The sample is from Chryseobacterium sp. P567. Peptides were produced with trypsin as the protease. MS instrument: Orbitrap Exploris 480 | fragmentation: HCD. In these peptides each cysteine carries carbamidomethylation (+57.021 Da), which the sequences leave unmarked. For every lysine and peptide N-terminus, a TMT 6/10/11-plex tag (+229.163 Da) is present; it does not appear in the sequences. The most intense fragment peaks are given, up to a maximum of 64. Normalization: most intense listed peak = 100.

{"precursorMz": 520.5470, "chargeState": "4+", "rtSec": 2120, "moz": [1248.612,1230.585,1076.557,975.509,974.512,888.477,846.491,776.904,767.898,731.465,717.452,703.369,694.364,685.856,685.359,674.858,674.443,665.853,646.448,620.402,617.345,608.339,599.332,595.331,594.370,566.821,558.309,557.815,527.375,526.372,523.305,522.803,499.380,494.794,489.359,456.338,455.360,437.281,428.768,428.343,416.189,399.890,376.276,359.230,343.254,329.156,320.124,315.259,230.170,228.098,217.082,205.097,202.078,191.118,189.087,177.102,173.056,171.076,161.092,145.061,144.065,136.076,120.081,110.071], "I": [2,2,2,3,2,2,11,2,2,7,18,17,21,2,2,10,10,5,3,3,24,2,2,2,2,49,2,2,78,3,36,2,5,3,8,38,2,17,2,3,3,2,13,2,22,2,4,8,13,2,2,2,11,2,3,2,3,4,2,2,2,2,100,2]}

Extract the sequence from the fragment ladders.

The precursor's neutral mass is 2078.159 Da, given m/z 520.5470 and charge 4+.

y ions, from the C-terminus, starting at water plus a proton (19.018):
y1 376.276: +357.258 = K(+229.16)
y2 489.359: +113.083 = L/I
y3 620.402: +131.043 = M
y4 717.452: +97.050 = P
End of the y ladder to MH+: 1361.71 = a stretch that the mass alone does not identify

b series, N-terminal end first, starting from the mass of a proton (1.007):
b1 343.254: +342.247 = L/I with the terminal +229.16
b2 456.338: +113.084 = L/I
b3 527.375: +71.037 = A
b4 674.443: +147.068 = F
b5 731.465: +57.022 = G
b6 846.491: +115.026 = D

Across the two ladders, b 846.491 to the complement of y 717.452: 516.23 = a stretch that the mass alone does not identify

The steps fix LLAFGD{516.23}PMLK, where a mass stands for residues that they leave open. Mass does not tell L from I, so L stands for either.

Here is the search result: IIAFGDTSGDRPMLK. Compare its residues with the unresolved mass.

TSGDR weighs 516.229, for the gap of 516.23.
Whole peptide: calculated 2078.160 Da, measured 2078.159.

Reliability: near certain
Fragment matches: {"376.276": "y1", "489.359": "y2", "620.402": "y3", "717.452": "y4", "359.230": "y4++", "437.281": "y5++", "494.794": "y6++", "523.305": "y7++", "566.821": "y8++", "617.345": "y9++", "674.858": "y10++", "703.369": "y11++", "776.904": "y12++", "343.254": "b1", "456.338": "b2", "527.375": "b3", "674.443": "b4", "731.465": "b5", "846.491": "b6", "428.768": "y5-NH3++", "557.815": "y8-H2O++", "558.309": "y8-NH3++", "608.339": "y9-H2O++", "665.853": "y10-H2O++", "694.364": "y11-H2O++", "767.898": "y12-H2O++", "315.259": "a1", "428.343": "a2", "499.380": "a3", "646.448": "a4", "145.061": "internal SG", "161.092": "internal TS-CO", "171.076": "internal TS-H2O", "173.056": "internal GD", "177.102": "internal FG-CO", "189.087": "internal TS", "205.097": "internal FG", "217.082": "internal DT", "320.124": "internal FGD", "329.156": "internal GDR", "416.189": "internal SGDR", "120.081": "immonium F", "230.170": "cleaved tag"}